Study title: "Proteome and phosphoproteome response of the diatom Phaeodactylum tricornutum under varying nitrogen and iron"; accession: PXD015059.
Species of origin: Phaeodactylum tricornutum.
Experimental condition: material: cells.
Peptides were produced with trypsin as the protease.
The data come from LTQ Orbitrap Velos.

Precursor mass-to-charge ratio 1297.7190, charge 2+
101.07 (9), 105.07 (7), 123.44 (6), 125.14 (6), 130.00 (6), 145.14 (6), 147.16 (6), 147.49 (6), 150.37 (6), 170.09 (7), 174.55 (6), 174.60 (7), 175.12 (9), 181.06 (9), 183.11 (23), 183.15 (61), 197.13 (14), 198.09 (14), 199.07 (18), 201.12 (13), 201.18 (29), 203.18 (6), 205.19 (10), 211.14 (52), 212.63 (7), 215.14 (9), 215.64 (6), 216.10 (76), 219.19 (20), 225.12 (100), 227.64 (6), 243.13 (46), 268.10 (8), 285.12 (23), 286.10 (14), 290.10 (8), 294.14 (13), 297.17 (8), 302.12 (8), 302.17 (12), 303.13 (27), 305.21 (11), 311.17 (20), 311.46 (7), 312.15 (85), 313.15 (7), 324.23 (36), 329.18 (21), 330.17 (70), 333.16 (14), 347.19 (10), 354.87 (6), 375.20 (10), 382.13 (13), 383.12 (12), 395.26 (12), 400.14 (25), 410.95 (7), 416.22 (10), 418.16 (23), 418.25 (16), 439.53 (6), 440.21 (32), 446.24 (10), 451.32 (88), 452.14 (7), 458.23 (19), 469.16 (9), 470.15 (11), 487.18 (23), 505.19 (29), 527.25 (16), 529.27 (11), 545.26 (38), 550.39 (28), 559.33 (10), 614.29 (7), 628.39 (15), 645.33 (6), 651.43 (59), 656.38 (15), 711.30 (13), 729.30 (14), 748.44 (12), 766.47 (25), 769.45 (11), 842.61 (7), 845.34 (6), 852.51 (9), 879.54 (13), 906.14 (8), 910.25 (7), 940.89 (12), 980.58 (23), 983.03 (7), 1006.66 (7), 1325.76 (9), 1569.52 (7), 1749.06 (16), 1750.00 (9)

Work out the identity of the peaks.
451.32 -> y1 +K(itraq8); 550.39 -> y2 +V; 651.43 -> y3 +T; 766.47 -> y4 +D; 879.54 -> y5 +L; 980.58 -> y6 +T; 1749.06 -> y14; 243.13 -> b2 +(ac)-SL; 330.17 -> b3 +S; 458.23 -> b4 +Q; 545.26 -> b5 +S; 748.44 -> y4-H2O; 225.12 -> b2-H2O; 312.15 -> b3-H2O; 440.21 -> b4-H2O; 527.25 -> b5-H2O; 614.29 -> b6-H2O; 729.30 -> b7-H2O; 215.14 -> a2; 302.17 -> a3; 285.12 -> SQS-H2O internal; 290.10 -> SSD internal; 303.13 -> SQS internal; 311.17 -> LSQ-H2O internal; 324.23 -> PIL internal; 329.18 -> LSQ internal; 333.16 -> AGGF internal; 375.20 -> GGFI internal; 395.26 -> PILA internal; 418.16 -> QSSD internal; 101.07 -> imm. Q; 305.21 -> whole tag

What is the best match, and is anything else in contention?
(ac)-SLSQSSDVPILAGGFITLDTVK(itraq8)
Estimated confidence: 99%
Other candidates: -